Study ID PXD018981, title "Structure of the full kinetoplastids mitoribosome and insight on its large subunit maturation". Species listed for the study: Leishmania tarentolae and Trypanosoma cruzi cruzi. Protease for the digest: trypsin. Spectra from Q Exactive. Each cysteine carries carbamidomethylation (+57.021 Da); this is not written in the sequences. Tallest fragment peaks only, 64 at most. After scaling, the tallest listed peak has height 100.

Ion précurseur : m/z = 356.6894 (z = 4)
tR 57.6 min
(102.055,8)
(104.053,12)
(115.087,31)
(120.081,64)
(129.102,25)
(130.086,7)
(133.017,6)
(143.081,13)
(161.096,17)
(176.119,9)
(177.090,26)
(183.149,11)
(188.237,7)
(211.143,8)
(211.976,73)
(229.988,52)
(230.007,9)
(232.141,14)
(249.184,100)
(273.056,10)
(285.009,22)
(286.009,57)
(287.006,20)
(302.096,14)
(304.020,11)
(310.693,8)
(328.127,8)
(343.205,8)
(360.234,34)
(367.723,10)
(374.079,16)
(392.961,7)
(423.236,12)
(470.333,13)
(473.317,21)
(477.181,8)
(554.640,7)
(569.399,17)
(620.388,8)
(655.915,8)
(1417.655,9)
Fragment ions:
360.234,y3
473.317,y4
620.388,y5
310.693,y5 2+
367.723,y6 2+
129.102,y1-H2O
130.086,y1-NH3
343.205,y3-NH3
423.236,y7-H2O 2+
102.055,imm E
104.053,imm M
120.081,imm F
Rank 1: MKETAENFLGRK (prob. 90%)
PTMs: none
Elemental formula: C61H102N18O19S
Calculated mass: 1422.7289 Da
Precursor mass error: -0.3 ppm
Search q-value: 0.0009
Neutral mass: 1422.728 Da
Residues whose order the peaks leave open: M1-E6, G10-K12